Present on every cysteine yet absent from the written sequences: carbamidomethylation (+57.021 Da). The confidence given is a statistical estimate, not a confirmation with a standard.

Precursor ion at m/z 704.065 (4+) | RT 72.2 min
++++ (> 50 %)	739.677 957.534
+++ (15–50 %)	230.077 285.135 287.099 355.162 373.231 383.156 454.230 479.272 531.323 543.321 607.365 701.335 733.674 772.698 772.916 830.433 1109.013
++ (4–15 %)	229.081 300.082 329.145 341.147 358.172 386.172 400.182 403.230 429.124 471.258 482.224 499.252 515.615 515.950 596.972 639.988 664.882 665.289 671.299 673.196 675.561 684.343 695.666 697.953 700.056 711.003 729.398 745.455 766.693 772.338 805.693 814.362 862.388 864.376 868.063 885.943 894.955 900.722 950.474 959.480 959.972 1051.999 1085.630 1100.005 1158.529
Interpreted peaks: [(957.534, "y8"), (1109.013, "y19-H3PO4(2+)"), (479.272, "y8(2+)"), (230.077, "int(DN)"), (531.323, "y4"), (287.099, "int(GDN)"), (830.433, "y14(2+)"), (373.231, "y6(2+)"), (607.365, "y10(2+)"), (383.156, "b4-NH3"), (772.916, "y13(2+)"), (543.321, "y9(2+)"), (400.182, "b4"), (745.455, "y6"), (894.955, "y15(2+)"), (499.252, "b5"), (482.224, "b5-NH3"), (639.988, "y16(3+)"), (471.258, "a5"), (596.972, "y15(3+)"), (900.722, "y23(3+)"), (664.882, "y11(2+)"), (885.943, "y15-H2O(2+)"), (772.338, "y19(3+)"), (403.230, "y3"), (515.950, "y13(3+) isotope"), (1158.529, "y20-H3PO4(2+)"), (959.480, "y16(2+)"), (729.398, "y12(2+)"), (1085.630, "y9"), (515.615, "y13(3+)"), (950.474, "y16-H2O(2+)"), (329.145, "int(DNV)")]
Ranking: {"LGDNVDS[+79.9663]DEEDSEDKKPDTLKVER": "very high, 99%"}
Monoisotopic mass: 2812.2288 Da
Intensity explained: 53%
Bond coverage: 15 of 23
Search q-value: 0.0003
Protein match: DNA ligase IV (lig-4, Q95YE6)
Observed mass: 2812.231 Da
Order taken from the database: G2-N4, D6-D8, P17-D18, T19-L20, V22-R24

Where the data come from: The sample was obtained from Caenorhabditis elegans. The sample: material: whole animals, neuronal proteins labelled by TurboID; genotype: pan-neuronal pkc-1(A160E) gain of function; pan-neuronal TurboID; time: young adult; extract: streptavidin-enriched proteins, phosphopeptides. Peptides were generated by digestion with trypsin. Instrument and fragmentation method: Q Exactive HF, HCD.